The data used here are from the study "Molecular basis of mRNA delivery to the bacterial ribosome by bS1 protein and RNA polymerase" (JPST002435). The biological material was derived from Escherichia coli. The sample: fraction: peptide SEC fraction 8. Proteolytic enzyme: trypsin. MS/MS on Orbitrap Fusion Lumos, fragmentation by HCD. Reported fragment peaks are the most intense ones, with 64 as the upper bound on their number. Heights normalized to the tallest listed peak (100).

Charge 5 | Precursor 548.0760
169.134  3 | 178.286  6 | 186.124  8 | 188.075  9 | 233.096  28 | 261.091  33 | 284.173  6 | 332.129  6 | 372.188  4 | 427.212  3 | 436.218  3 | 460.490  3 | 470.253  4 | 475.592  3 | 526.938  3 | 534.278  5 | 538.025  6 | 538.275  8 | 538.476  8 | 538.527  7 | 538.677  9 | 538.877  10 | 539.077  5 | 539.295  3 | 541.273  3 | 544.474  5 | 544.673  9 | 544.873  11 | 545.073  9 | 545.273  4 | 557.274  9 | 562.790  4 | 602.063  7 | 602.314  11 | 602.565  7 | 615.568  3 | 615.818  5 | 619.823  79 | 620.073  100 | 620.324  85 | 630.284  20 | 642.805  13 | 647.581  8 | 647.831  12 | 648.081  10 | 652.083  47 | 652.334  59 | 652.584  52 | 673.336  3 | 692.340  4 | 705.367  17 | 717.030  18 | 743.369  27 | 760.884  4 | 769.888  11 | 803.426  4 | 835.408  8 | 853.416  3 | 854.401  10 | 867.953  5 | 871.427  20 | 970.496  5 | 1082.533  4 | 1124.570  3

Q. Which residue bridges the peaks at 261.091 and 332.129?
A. Between the peaks lies a gap of 71.038, matching alanine (A), for which the residue mass is 71.037.

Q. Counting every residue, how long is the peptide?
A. 24 residues in total.

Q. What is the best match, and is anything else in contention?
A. {"MEAAGKPTDKPNLVC[Carbamidomethyl]GPVQIC[Carbamidomethyl]WHK": 0.99}

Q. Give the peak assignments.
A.
  233.096 a2
  261.091 b2
  284.173 y2
  332.129 b3
  372.188 y5++
  436.218 y6++
  470.253 y3
  534.278 y8++
  544.474 precursor-H2O^5
  544.673 precursor-NH3^5
  544.873 precursor-NH3^5 isotope
  545.073 precursor-NH3^5 2nd isotope
  545.273 precursor-NH3^5 3rd isotope
  557.274 b16+++
  562.790 y9++
  630.284 y4
  642.805 y10++
  692.340 y11++
  717.030 y18+++
  743.369 y5
  835.408 b16++
  854.401 y6-NH3
  871.427 y6
  970.496 y7
  1124.570 y9

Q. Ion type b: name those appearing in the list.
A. b2, b3 and b16.

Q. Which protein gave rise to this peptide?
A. Glutamate decarboxylase alpha (gadA, P58228), residues 145 to 168 (shared; other genes: 1).

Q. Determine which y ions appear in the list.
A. y2, y3, y4, y5, y6, y7, y8, y9, y10, y11 and y18.